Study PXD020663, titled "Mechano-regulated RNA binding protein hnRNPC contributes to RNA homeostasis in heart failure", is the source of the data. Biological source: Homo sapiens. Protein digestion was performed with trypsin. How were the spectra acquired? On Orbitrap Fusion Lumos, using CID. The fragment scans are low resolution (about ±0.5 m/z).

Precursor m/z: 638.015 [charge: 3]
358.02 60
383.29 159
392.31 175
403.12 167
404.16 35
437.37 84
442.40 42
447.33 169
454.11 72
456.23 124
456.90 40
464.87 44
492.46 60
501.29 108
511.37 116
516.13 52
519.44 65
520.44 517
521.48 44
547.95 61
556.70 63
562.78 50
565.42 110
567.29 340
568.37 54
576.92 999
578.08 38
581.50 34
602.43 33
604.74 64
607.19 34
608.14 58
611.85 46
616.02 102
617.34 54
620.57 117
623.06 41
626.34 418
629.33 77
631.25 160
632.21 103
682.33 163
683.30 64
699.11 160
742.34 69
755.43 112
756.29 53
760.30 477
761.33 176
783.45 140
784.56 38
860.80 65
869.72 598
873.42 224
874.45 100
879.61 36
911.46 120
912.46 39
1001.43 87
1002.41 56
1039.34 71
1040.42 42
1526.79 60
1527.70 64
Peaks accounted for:
mz,ion
392.31,b4^2
403.12,y2
404.16,y2 isotope
437.37,y6^2
456.23,b5^2
501.29,b2-18 or y7^2
511.37,b6-18^2
516.13,y3
520.44,b6^2
565.42,y8^2
576.92,b7^2
616.02,y9^2
631.25,y4
682.33,b3
683.30,b3 isotope
699.11,b9^2
742.34,y5-18
755.43,b10^2 or a4
760.30,y5
761.33,y5 isotope
783.45,b4
784.56,b4 isotope
869.72,b11^2
873.42,y6
874.45,y6 isotope
911.46,b5
912.46,b5 isotope
1001.43,y7
1002.41,y7 isotope
Putative IDs: {"(tmtpro)-LTYTQQLEDLK(succ)R": 0.90}
Modified residues: a TMTpro tag on the N-terminus and succinylation on K11
Formula: C78[13C]7H139N19[15N]2O28
Calculated mass: 1911.0274 Da
Explained intensity: 65%
Protein: Myosin-7 (MYH7, P12883)
Location: 1306-1317
Taxon: Homo sapiens
Order taken from the database: L1-Y3